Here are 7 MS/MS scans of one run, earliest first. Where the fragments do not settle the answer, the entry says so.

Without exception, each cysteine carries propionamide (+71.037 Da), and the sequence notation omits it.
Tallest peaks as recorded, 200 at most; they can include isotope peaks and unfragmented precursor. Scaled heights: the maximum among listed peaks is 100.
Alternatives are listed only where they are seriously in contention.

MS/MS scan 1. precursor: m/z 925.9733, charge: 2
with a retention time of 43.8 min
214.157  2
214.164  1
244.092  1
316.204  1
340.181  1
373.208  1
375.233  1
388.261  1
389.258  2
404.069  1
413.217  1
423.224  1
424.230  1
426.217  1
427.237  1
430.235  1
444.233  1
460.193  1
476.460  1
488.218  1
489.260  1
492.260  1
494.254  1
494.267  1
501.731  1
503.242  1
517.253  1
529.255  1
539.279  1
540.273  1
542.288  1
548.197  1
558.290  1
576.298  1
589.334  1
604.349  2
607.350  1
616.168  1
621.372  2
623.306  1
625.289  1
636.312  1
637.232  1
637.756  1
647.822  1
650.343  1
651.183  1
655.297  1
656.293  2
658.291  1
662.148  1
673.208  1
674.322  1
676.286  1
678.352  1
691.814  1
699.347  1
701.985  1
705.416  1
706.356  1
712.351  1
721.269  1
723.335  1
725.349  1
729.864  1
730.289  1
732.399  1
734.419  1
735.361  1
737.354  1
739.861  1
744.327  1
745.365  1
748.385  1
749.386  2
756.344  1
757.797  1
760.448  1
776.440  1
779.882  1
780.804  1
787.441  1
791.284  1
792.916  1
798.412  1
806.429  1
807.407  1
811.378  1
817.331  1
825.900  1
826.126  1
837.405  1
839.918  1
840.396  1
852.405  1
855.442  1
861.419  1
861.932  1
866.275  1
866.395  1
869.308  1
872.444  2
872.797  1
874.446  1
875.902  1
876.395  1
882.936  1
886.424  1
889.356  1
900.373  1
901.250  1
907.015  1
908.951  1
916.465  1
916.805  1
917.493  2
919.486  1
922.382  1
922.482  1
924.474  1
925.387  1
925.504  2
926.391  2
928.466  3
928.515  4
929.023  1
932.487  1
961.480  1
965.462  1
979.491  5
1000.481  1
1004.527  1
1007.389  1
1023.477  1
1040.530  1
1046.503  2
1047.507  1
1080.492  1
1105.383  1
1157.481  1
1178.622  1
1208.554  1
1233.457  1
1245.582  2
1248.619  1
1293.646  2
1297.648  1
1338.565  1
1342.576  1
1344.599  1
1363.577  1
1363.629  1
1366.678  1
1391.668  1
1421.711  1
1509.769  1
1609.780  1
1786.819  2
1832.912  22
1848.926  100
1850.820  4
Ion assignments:
979.49: y8
872.44: b8
1293.65: y11
214.16: a2
656.29: b6-NH3
494.27: y4
589.33: y5-H2O
558.29: b5
1421.71: y12
430.24: b4
540.27: b5-H2O
655.30: b6-H2O
706.36: b13-NH3++
1178.62: y10
861.93: y15++
1609.78: y14
423.22: y3
961.48: y8-H2O
607.35: y5
What it could be: {"QLTSQDAKPTCLAEFK": "about even"}

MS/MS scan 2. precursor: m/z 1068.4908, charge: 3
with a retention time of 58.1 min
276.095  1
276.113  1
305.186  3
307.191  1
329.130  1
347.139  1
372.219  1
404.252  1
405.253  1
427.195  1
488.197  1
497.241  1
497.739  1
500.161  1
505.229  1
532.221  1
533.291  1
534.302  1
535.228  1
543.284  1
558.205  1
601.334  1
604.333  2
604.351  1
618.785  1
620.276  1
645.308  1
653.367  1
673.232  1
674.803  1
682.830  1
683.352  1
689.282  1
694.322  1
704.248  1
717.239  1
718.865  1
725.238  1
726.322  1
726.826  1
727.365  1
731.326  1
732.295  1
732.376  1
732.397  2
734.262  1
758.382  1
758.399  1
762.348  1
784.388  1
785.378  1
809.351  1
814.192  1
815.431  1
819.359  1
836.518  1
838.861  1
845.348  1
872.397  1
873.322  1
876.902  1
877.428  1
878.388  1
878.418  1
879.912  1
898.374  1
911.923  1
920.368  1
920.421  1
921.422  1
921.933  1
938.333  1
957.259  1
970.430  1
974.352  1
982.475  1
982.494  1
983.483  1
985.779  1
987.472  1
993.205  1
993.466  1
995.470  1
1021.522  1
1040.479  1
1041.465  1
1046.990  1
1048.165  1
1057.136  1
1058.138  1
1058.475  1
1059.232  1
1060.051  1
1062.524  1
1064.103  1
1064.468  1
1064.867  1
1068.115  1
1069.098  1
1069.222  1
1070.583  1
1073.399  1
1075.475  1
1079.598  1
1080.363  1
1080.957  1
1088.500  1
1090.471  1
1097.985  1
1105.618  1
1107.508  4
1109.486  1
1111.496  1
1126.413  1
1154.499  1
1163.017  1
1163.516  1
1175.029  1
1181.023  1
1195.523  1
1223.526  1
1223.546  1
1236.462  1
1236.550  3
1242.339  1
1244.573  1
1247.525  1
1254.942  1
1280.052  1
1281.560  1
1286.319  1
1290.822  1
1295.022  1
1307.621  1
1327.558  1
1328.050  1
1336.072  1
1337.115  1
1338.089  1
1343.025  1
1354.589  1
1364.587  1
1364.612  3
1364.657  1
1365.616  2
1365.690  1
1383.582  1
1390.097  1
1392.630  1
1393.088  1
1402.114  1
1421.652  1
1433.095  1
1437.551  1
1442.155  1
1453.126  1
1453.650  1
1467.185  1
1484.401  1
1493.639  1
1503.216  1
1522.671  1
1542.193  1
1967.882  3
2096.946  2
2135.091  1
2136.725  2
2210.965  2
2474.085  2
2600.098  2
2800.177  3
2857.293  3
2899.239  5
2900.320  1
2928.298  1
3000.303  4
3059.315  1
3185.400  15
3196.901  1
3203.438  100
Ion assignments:
3203.44: p
2899.24: b26
3000.30: b27
1107.51: y10
1236.55: y11
1364.61: y12
2857.29: y26
2800.18: b25
1967.88: b18
2096.95: b19
604.33: y6
1365.62: y12 isotope
2210.97: b20
2600.10: b23
726.32: y13++
758.38: b7
1336.07: b24++
2928.30: y27
1223.53: y22++
993.47: y9
329.13: b3-H2O
982.48: b9
404.25: y4
726.83: y13++ isotope
1090.47: y10-NH3
1327.56: b24-NH3++
682.83: b12++
497.24: y9++
497.74: y9++ isotope
983.48: b9 isotope
1154.50: b21-NH3++
694.32: y13-CH4SO++
819.36: y15++
618.79: y11++
732.38: y7
876.90: b16++
1163.02: b21++
1328.05: b24-NH3++ isotope
1111.50: y20++
532.22: b5
920.42: b17++
1364.66: b12
645.31: b6
347.14: b3
533.29: y5
1522.67: y14
What it could be: {"CTAGQILSHPWVSDDASQENNM(ox)QAEVTGK": "highly likely"}
Modified residues: oxidation on M22
Molecular formula: C132H207N39O50S2
Precursor mass error: +6.6 ppm
Taxon: Homo sapiens

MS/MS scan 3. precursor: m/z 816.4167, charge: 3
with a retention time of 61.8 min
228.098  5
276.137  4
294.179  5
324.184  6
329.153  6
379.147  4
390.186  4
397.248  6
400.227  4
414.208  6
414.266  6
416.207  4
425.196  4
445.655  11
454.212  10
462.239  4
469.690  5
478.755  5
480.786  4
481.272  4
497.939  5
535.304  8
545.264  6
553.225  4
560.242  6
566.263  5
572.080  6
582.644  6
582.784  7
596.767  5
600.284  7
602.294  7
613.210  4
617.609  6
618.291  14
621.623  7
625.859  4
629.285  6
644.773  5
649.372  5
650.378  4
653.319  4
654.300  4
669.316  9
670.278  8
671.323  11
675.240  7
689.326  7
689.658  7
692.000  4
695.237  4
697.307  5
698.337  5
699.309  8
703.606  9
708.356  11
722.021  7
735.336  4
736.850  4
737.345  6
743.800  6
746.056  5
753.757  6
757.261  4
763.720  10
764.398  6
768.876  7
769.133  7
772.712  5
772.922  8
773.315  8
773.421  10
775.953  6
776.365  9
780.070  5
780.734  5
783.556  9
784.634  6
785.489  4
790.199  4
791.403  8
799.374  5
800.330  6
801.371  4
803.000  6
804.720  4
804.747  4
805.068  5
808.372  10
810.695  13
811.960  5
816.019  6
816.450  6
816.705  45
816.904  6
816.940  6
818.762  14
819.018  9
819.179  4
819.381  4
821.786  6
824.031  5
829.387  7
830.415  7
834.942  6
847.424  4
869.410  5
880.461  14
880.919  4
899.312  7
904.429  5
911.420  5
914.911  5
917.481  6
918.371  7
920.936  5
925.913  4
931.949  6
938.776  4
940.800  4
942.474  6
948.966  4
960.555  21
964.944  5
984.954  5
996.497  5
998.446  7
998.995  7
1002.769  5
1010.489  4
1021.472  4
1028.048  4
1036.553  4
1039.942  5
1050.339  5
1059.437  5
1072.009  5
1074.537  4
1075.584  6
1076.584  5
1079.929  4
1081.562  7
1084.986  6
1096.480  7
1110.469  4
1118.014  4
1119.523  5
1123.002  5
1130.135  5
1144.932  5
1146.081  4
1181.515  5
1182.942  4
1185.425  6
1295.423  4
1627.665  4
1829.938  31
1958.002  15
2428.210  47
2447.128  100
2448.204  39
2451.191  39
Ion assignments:
1829.94: y17
960.56: y8
1958.00: y18
618.29: b6
708.36: y12++
671.32: b7-H2O
763.72: y21+++
600.28: b6-H2O
689.33: b7
649.37: y5
799.37: b9-H2O
904.43: b10
294.18: y2
480.79: y8++
650.38: y5 isotope
735.34: b15-H2O++
What it could be: {"GTMSLQAGASKPDENPTINLQFK": "highly likely"}
Modified residues: none
Molecular formula: C105H171N29O36S
Precursor mass error: +4.9 ppm
Taxon: Homo sapiens

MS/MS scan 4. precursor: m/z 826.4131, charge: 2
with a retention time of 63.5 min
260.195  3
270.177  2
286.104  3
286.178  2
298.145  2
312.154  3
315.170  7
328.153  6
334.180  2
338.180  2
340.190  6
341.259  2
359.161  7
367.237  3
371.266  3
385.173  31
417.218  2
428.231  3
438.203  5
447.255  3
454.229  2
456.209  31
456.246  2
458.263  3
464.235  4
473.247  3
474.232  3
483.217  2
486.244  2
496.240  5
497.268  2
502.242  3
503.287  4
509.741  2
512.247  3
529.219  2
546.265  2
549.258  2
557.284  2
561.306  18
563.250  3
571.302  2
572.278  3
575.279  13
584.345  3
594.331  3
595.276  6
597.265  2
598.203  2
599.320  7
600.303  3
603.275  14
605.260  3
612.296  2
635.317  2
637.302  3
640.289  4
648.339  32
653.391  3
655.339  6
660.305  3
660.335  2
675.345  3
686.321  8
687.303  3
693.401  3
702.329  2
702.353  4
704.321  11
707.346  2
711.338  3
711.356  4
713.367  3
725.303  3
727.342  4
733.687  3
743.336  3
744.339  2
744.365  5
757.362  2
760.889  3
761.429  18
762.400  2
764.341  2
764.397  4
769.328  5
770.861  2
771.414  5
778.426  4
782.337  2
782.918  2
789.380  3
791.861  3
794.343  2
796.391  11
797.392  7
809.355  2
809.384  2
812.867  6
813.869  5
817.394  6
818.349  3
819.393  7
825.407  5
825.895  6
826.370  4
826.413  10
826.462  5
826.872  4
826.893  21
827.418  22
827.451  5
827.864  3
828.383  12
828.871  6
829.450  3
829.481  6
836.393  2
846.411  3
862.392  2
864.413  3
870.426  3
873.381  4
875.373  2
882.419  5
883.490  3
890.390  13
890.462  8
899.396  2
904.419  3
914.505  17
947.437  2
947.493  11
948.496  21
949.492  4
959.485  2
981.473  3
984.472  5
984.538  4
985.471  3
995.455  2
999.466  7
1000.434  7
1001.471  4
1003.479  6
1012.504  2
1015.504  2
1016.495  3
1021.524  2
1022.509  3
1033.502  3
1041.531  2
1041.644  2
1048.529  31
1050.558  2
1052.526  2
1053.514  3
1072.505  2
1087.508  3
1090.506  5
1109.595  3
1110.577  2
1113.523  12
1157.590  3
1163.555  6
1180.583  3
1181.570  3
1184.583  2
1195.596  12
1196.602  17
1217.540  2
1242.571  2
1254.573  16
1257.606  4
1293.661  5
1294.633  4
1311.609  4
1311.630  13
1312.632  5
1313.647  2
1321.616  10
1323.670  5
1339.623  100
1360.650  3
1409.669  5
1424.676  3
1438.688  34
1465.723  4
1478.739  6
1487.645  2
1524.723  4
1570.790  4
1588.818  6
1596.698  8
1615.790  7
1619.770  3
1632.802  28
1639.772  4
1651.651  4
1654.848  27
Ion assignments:
826.41: p++
359.16: b3
1163.56: y10-NH3
817.39: p-H2O++
595.28: y5
769.33: y6
1293.66: y11
882.42: y7
711.36: y12++
702.35: y12-H2O++
883.49: b8
981.47: y8
864.41: y7-H2O
1180.58: y10
600.30: b5
1052.53: y9
454.23: b4-H2O
What it could be: {"TEQLQAVLCSTMEK": "highly likely"}
Modified residues: only the fixed ones
Molecular formula: C68H118N18O25S2
Precursor mass error: +9.7 ppm
Taxon: Homo sapiens

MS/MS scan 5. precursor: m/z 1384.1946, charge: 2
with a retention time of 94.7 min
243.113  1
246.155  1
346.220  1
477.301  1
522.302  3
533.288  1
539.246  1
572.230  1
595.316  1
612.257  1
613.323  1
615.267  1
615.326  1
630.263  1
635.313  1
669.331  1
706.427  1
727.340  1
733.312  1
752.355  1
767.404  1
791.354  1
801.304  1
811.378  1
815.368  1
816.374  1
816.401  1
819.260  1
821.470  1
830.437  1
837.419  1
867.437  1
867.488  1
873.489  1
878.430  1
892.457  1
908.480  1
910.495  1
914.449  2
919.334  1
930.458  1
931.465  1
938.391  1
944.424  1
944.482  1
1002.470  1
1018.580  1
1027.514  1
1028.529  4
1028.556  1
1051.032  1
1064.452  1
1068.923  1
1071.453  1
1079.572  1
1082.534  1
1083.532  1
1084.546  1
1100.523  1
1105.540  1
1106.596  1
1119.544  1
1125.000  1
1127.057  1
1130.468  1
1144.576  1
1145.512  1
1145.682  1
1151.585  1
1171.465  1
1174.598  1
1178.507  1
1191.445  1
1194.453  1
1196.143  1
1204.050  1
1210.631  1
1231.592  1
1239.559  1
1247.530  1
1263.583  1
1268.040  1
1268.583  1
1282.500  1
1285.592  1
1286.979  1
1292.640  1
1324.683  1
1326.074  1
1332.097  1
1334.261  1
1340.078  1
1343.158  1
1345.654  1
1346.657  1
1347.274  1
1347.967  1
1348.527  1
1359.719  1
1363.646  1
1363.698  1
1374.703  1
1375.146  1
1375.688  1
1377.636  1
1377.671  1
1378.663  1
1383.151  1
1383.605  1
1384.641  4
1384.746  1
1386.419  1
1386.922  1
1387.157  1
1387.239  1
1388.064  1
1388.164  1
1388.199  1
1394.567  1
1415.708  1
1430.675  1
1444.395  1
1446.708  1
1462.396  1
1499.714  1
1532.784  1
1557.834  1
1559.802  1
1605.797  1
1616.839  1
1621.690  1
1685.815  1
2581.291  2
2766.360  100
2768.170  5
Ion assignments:
522.30: y4
914.45: b9
2581.29: y24
246.16: y2
1345.65: b13
1375.69: p-NH3++
815.37: b8
613.32: b6
595.32: b6-H2O
1231.59: b12
706.43: y6
1027.51: b10
1685.82: b16
908.48: y8
1082.53: y10
1346.66: b13 isotope
What it could be: {"VSPETVDSVIM(ox)GNVLQSSSDAIYLAR": "about even"}

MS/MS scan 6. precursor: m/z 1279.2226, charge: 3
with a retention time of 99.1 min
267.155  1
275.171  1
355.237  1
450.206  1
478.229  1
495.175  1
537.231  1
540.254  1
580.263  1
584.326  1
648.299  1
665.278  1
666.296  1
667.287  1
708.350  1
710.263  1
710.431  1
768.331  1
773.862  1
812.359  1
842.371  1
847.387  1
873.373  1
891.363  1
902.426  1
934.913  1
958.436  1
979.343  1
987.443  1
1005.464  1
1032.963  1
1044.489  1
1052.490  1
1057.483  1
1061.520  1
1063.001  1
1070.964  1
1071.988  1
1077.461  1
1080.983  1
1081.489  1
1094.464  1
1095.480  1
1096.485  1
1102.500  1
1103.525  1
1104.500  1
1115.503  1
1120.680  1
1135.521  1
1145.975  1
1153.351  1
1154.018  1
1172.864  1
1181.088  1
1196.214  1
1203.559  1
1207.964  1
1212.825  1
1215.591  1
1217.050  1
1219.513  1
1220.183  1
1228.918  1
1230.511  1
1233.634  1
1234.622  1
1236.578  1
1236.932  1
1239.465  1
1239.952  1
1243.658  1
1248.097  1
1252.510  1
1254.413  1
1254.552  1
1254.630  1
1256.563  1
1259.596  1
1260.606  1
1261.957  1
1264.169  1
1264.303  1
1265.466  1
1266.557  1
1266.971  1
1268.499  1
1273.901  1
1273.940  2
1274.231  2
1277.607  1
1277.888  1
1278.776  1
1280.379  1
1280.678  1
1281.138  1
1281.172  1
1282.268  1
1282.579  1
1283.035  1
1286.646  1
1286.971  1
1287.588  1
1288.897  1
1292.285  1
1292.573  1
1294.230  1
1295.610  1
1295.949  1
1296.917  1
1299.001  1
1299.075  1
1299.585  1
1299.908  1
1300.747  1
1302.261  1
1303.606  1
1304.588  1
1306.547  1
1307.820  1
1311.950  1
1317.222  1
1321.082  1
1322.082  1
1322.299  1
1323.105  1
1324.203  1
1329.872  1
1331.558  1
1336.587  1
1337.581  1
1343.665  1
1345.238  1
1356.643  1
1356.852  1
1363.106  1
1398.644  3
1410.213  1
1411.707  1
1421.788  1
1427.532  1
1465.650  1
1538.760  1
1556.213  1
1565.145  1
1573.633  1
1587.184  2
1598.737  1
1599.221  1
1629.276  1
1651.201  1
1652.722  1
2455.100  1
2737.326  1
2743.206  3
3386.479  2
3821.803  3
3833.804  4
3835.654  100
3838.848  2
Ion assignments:
3835.65: p
1398.64: y13
3386.48: y30
2455.10: y22
275.17: y3
1094.46: b9
537.23: b5
665.28: b6
1219.51: y22-NH3++
1321.08: y24++
1292.57: y23++
1052.49: y19-H2O++
1363.11: y25-NH3++
450.21: b4
891.36: b8-NH3
1077.46: b9-NH3
What it could be: {"SYAQSQGWWTGEGEFNFSEVFSPVEDHLDCGAGK": "about even"}

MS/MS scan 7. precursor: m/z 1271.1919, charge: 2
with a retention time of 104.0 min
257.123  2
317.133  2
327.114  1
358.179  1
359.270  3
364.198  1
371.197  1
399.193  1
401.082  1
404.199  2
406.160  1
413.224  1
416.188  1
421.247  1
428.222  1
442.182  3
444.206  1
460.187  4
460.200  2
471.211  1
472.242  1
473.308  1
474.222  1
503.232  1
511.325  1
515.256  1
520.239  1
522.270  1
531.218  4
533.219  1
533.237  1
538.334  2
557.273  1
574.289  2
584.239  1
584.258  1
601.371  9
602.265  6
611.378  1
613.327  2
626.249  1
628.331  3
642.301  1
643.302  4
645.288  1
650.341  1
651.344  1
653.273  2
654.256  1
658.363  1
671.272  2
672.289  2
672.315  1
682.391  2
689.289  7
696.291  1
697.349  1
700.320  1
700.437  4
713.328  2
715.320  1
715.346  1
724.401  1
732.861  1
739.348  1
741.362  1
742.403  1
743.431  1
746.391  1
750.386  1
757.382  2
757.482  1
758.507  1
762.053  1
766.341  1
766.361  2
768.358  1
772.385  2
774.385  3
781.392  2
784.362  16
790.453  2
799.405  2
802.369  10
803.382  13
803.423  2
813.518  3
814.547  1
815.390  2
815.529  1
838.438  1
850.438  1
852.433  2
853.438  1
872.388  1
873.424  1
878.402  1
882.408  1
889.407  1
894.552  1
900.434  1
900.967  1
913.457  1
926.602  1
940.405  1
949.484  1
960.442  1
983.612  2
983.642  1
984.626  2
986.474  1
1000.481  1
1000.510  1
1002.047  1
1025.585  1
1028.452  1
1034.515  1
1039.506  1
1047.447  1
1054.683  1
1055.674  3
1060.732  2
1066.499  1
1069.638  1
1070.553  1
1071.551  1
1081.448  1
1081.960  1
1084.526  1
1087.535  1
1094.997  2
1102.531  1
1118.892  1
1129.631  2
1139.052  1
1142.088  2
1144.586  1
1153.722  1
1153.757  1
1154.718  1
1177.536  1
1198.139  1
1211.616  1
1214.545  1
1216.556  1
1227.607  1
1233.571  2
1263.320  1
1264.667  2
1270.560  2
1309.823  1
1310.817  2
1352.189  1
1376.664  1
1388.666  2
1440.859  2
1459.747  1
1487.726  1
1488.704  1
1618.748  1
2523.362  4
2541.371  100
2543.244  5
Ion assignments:
2541.37: p
784.36: b8-H2O
802.37: b8
601.37: y5
689.29: b7
602.27: b6
531.22: b5
460.19: b4
700.44: y6
442.18: b4-H2O
813.52: y7
359.27: y3
774.39: a8
983.61: y9
1440.86: y14
671.27: b7-H2O
1388.67: b14
473.31: y4
1153.72: y11
1309.82: y13
1154.72: y11 isotope
1214.55: b12-H2O
584.24: b6-H2O
1487.73: b15
1054.68: y10
503.23: a5
926.60: y8
1000.48: b10
1198.14: y24-NH3++
What it could be: {"EGVCAASLPTTMGVVAGILVQNVLK": "almost certain"}
Modified residues: only the fixed ones
Molecular formula: C111H193N29O34S2
Precursor mass error: -0.5 ppm
Taxon: Homo sapiens

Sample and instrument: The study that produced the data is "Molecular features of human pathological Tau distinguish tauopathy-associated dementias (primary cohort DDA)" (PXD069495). Biological source: Homo sapiens. Recorded for this sample: material: cerebral cortex; clinical group: chronic traumatic encephalopathy; extract: sarkosyl-insoluble fraction. Digestion: trypsin. Spectra were acquired on timsTOF Pro.